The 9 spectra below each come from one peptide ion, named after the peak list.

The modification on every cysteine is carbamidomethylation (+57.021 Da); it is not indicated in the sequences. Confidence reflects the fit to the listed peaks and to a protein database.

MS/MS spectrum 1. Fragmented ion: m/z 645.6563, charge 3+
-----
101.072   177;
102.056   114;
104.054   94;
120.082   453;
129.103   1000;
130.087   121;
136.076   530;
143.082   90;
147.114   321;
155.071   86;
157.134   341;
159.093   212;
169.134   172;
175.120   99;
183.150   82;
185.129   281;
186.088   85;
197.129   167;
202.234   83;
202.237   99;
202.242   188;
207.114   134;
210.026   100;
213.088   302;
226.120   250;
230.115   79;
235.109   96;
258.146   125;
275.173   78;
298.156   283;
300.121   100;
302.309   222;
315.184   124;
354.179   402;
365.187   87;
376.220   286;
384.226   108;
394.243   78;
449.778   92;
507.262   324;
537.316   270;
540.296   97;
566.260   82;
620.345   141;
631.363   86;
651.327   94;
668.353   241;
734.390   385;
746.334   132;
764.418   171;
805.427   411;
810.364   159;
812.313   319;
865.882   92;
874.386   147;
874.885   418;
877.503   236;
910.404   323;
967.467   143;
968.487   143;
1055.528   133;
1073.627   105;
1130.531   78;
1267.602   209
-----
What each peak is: 101.07: imm Q | 104.05: imm M | 129.10: y1-H2O+ | 130.09: y1-NH3+ | 136.08: imm Y | 147.11: y1+ | 159.09: imm W | 258.15: y2-NH3+ | 275.17: y2+ | 298.16: b2-NH3+ | 300.12: int PDS | 315.18: b2+ | 354.18: int PQQ | 376.22: y3+ | 507.26: y4+ | 540.30: b4+ | 566.26: int PQQPD | 620.35: y5+ | 651.33: b5-NH3+ | 668.35: b5+ | 734.39: y6+ | 805.43: y7+ | 967.47: b8+ | 968.49: y8+ | 1055.53: y9+ | 1130.53: b9+ | 1267.60: y11+
Candidates, best first:
1. KWPQQPDSYANLMTQK - 99%
Calculated monoisotopic mass: 1933.9356 Da | Source protein: PAT1 homolog 2 (PATL2, A0AAA9TDV4) | Order taken from the database: K1-W2, P3-Q4, P6-D7

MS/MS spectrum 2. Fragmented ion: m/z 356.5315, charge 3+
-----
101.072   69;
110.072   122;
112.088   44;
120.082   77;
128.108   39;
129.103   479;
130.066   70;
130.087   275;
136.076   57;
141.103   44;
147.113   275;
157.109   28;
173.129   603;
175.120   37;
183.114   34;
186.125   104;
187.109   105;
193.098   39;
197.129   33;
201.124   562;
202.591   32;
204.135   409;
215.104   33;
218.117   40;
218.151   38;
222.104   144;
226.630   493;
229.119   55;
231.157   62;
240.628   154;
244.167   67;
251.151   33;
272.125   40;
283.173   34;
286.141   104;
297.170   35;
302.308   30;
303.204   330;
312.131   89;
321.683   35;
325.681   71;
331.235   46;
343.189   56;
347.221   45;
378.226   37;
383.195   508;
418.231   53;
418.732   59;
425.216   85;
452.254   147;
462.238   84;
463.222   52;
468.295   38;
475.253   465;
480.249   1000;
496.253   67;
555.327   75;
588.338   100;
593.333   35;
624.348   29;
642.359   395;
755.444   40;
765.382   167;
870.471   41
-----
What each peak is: 110.07: imm H | 112.09: imm R-NH3 | 129.10: y1-H2O+ | 130.09: y1-NH3+ | 147.11: y1+ | 186.13: y2-H2O+ | 187.11: y2-NH3+ | 204.14: y2+ | 215.10: int DV | 240.63: b3++ | 251.15: int HI | 272.13: int GDV | 286.14: int IGD | 297.17: b4++ | 303.20: y3+ | 325.68: b5++ | 343.19: b2+ | 383.20: b6++ | 418.23: y4+ | 452.25: a3+ | 462.24: b3-H2O+ | 463.22: b3-NH3+ | 475.25: y5+ | 480.25: b3+ | 588.34: y6+ | 593.33: b4+ | 765.38: b6+
Candidates, best first:
1. RWHIGDVGK - 99%
Calculated monoisotopic mass: 1066.5672 Da | Source protein: NACHT domain-containing protein (LOC100301263, G3N2C1) | Order taken from the database: R1-W2

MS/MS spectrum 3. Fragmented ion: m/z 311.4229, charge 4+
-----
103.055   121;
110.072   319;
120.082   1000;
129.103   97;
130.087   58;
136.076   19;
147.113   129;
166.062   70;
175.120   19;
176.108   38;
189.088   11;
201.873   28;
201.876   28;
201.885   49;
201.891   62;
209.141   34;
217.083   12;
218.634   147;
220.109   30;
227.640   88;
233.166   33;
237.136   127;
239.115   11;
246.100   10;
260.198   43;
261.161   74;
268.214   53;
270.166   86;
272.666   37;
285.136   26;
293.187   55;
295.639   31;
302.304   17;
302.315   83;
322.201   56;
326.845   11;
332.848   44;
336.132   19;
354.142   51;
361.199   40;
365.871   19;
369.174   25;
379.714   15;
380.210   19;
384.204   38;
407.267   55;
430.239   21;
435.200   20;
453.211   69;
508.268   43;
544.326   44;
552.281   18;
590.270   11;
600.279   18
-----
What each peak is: 110.07: imm H | 120.08: imm F | 129.10: y1-H2O+ | 130.09: y1-NH3+ | 147.11: y1+ | 189.09: int TD-CO | 209.14: int VH-CO | 217.08: int TD | 233.17: int FL-CO | 237.14: int VH | 239.12: int HT | 260.20: y2+ | 261.16: int FL | 272.67: y4++ | 285.14: int HF | 322.20: y5++ | 332.85: y8+++ | 336.13: int HTD-H2O | 354.14: int HTD | 365.87: y9+++ | 379.71: y6++ | 384.20: b3+ | 407.27: y3+ | 430.24: y7++ | 453.21: int VHTD | 544.33: y4+ | 600.28: b5+
Candidates, best first:
1. FVHTDVHFLK - 99%
Calculated monoisotopic mass: 1241.6557 Da | Source protein: Integrin alpha-6 (ITGA6, E1BFQ6) | Order taken from the database: none

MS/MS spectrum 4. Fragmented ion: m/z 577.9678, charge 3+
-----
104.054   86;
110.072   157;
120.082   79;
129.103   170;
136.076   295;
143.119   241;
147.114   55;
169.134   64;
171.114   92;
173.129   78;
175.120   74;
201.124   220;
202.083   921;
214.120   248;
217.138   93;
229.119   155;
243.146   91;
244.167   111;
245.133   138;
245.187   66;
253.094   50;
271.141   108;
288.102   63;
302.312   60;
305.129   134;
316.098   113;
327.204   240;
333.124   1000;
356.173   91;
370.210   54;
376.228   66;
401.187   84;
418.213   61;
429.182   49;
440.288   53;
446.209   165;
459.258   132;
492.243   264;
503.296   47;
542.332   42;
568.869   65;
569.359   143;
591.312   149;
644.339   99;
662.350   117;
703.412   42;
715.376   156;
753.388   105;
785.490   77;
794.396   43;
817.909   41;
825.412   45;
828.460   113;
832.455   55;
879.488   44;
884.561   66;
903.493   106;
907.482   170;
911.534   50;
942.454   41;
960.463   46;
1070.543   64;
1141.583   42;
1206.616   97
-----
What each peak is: 110.07: imm H | 120.08: imm F | 129.10: y1-H2O+ | 136.08: imm Y | 143.12: a2+ | 147.11: y1+ | 171.11: b2+ | 356.17: int AFH | 492.24: y5+ | 591.31: y6+ | 644.34: y7-H2O+ | 662.35: y7+ | 794.40: b9+ | 825.41: y8+ | 879.49: a10+ | 907.48: b10+ | 1070.54: b11+ | 1141.58: b12+ | 1206.62: y13+
Candidates, best first:
1. AVAFHPGGGLYAVGSNSK - 90%
Calculated monoisotopic mass: 1730.8740 Da | Source protein: WD repeat domain 47 (WDR47, A0AAA9TQT5) | Order taken from the database: A1-V2, A3-H5, P6-G9, G14-S17

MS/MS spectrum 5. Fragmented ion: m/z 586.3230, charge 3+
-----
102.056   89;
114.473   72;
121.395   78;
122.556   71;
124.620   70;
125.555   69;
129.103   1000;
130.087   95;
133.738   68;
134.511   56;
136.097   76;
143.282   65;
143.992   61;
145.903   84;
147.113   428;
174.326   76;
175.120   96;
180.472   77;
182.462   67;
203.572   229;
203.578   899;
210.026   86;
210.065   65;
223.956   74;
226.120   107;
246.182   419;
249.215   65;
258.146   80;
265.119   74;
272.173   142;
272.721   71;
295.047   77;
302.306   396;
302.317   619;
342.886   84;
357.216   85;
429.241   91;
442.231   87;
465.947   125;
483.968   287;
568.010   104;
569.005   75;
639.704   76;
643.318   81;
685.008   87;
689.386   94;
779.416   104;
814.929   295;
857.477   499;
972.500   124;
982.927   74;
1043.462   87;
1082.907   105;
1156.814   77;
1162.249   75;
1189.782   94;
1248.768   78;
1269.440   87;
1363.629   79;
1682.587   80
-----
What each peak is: 102.06: imm E | 129.10: y1-H2O+ | 130.09: y1-NH3+ | 147.11: y1+ | 246.18: y2+ | 357.22: y3-H2O+ | 429.24: y8++ | 442.23: b4+ | 689.39: y6+ | 814.93: y15++ | 857.48: y8+ | 972.50: y9+
Candidates, best first:
1. KPSESKKDPANTVEVK - 90%
Calculated monoisotopic mass: 1755.9367 Da | Order taken from the database: P2-E4, S5-K7, P9-A10, N11-E14

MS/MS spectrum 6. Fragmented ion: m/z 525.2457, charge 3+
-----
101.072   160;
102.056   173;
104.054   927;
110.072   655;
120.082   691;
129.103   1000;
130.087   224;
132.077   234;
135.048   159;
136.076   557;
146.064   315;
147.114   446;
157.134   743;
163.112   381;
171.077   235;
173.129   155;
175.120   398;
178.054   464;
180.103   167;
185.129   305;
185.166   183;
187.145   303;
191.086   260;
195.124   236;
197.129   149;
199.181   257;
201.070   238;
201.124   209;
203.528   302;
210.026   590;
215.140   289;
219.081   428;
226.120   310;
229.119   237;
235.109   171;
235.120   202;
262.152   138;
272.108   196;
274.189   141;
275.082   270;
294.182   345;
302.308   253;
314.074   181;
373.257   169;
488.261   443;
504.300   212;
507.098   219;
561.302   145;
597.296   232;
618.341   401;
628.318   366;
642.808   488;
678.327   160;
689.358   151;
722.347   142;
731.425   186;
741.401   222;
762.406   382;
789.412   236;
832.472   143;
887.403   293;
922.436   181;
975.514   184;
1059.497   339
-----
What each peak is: 101.07: imm Q | 102.06: imm E | 104.05: imm M | 110.07: imm H | 120.08: imm F | 129.10: y1-H2O+ | 130.09: y1-NH3+ | 147.11: y1+ | 191.09: a2+ | 201.07: b2-H2O+ | 219.08: b2+ | 272.11: b3-H2O+ | 294.18: y2+ | 642.81: y10++ | 678.33: y11++ | 762.41: y6+ | 922.44: y7+ | 1059.50: y8+
Candidates, best first:
1. MSAPQHCPEEIFK - 99%
Calculated monoisotopic mass: 1572.7065 Da | Source protein: Tyrosine-protein kinase (FER, E1BNE0) | Order taken from the database: M1-S2, P4-Q5, P8-I11

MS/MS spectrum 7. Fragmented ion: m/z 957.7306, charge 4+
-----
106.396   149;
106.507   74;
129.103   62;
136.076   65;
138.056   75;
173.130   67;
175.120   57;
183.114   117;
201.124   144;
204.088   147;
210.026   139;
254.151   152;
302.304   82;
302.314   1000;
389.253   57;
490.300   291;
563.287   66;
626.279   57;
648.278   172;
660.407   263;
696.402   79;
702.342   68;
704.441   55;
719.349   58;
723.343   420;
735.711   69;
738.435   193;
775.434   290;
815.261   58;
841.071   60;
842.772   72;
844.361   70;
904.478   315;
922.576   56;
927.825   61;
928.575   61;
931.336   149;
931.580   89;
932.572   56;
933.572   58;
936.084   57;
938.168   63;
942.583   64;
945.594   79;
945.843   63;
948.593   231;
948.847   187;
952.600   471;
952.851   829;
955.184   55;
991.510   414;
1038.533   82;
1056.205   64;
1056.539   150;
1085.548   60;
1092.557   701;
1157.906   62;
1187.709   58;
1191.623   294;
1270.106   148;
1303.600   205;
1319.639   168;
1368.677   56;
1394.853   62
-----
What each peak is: 173.13: a2+ | 175.12: y1+ | 183.11: b2-H2O+ | 201.12: b2+ | 254.15: b3-H2O+ | 389.25: y3+ | 490.30: y4+ | 660.41: y6+ | 775.43: y7+ | 904.48: y8+ | 991.51: y9+ | 1056.21: y30+++ | 1056.54: y30+++ 13C | 1092.56: y10+ | 1191.62: y11+ | 1368.68: b27++
Candidates, best first:
1. LSASSESPSPEAPAADRKQPESDSLVVTSEDGITTIR - 90%
Calculated monoisotopic mass: 3826.8708 Da | Source protein: Enoyl-CoA delta isomerase 2 (ECI2, A0AAA9TZC7) | Order taken from the database: L1-S2, A3-S7, P8-V26, G32-I33, T35-I36

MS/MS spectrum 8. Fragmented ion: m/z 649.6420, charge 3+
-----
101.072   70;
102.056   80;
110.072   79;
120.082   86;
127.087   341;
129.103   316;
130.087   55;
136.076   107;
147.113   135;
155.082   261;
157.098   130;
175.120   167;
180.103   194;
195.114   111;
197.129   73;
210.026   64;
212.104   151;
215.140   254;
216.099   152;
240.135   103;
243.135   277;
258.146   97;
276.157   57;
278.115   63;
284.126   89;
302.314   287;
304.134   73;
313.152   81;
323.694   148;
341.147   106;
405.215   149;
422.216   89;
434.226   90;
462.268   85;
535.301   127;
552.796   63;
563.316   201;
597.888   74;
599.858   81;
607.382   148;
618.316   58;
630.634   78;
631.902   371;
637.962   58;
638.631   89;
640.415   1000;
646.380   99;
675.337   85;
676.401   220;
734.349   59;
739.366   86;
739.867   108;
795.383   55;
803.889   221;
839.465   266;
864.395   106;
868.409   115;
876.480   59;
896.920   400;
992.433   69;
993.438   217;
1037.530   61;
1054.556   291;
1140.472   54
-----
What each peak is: 101.07: imm Q | 102.06: imm E | 120.08: imm F | 127.09: a2+ | 155.08: b2+ | 175.12: y1+ | 212.10: b3+ | 284.13: int PGE | 313.15: a4+ | 323.69: y5++ | 341.15: b4+ | 552.80: y9++ | 618.32: y10++ | 630.63: y16+++ | 646.38: y5+ | 675.34: y11++ | 739.37: y12++ | 739.87: y12++ 13C | 795.38: y13-NH3++ | 803.89: y13++ | 868.41: y14++ | 896.92: y15++
Candidates, best first:
1. GPGEEQNMTEIDAFPRR - 99%
Calculated monoisotopic mass: 1945.8952 Da | Source protein: Caspase-6 (CASP6, Q3T0P5) | Order taken from the database: T9-D12, A13-R16

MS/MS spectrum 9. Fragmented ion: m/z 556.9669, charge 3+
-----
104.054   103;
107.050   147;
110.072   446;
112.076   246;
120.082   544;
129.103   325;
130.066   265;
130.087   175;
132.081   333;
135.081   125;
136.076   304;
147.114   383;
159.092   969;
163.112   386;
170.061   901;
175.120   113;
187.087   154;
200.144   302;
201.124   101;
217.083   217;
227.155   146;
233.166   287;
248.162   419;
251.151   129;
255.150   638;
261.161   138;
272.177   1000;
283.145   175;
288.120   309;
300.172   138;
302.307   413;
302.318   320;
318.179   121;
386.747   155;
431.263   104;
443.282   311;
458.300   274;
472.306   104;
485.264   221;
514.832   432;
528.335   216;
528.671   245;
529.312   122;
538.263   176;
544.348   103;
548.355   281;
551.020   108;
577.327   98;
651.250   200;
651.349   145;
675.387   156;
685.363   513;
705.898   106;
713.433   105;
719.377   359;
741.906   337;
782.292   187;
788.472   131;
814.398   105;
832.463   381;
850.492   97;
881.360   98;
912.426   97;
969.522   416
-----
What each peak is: 110.07: imm H | 129.10: y1-H2O+ | 130.09: y1-NH3+ | 147.11: y1+ | 159.09: imm W | 248.16: y2+ | 272.18: a2+ | 288.12: int SEA | 300.17: b2+ | 458.30: y4+ | 485.26: y8++ | 577.33: y10++ | 685.36: y12++ | 719.38: y6+ | 741.91: y13++ | 832.46: y7+ | 969.52: y8+
Candidates, best first:
1. WLSEALHLCTPLTK - 99%
Calculated monoisotopic mass: 1667.8705 Da | Source protein: Lysosomal Pro-X carboxypeptidase (PRCP, Q2TA14) | Order taken from the database: S3-E4, A5-L6, C9-T10, P11-L12

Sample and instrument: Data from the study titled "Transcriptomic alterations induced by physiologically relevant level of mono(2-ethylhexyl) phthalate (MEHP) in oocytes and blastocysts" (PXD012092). Source organism: Bos taurus. Sample conditions: material: in vitro matured oocytes (pool of 200). Peptides were generated by digestion with trypsin. Run on Q Exactive.